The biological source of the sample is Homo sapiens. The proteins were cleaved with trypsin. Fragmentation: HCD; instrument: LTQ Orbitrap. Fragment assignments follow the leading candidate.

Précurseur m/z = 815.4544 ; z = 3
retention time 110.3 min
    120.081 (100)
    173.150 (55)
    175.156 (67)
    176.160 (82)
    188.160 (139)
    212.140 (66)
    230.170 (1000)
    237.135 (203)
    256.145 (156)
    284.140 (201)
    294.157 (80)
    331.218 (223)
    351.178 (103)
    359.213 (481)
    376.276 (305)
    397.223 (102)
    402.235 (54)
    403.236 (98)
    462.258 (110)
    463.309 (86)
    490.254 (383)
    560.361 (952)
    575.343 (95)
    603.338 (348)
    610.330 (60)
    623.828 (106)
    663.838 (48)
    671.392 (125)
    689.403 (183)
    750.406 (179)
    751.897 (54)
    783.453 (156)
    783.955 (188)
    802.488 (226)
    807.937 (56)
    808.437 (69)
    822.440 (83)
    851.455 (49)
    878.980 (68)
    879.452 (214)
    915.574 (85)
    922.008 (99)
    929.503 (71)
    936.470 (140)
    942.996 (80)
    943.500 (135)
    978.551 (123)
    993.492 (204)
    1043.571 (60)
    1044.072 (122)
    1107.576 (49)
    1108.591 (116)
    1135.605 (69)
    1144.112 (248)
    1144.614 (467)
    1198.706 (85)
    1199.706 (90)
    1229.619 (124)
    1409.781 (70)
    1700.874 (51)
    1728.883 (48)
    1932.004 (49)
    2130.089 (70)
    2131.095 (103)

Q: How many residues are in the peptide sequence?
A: Number of residues: 17.

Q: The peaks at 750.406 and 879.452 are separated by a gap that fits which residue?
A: The two peaks differ by 129.046; this matches glutamate (E), residue mass 129.043.

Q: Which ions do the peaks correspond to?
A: y1 +K[TMT6plex] (376.276) | y2 +S (463.309) | y3 +P (560.361) | y4 +E (689.403) | y5 +L (802.488) | y6 +I (915.574) | y8 +PW (1198.706) | y12²⁺ (783.453) | y16²⁺ (1043.571) | b1 +[TMT6plex]-E (359.213) | b2 +M (490.254) | b3 +L (603.338) | b4 +F (750.406) | b5 +E (879.452) | b6 +G (936.470) | b7 +G (993.492) | b9²⁺ +PR (623.828) | b14²⁺ (942.996) | y4-H2O (671.392) | b9-NH3 (1229.619) | b10-NH3²⁺ (663.838) | a1 (331.218) | a2 (462.258) | a3 (575.343) | a5 (851.455) | internal PW-CO (256.145) | internal PW (284.140) | internal PWI (397.223) | imm F (120.081) | tag ion (230.170) | y12²⁺ iso1 (783.955) | b14²⁺ iso1 (943.500) | y16²⁺ iso1 (1044.072) | y8 iso1 (1199.706)

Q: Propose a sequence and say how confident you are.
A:
1. [TMT6plex]-EMLFEGGPRPWILEPSK[TMT6plex] | 99%

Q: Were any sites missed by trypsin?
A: No missed sites.

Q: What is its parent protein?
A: Nuclear pore membrane glycoprotein 210 (NUP210, Q8TEM1), residues 661 to 677.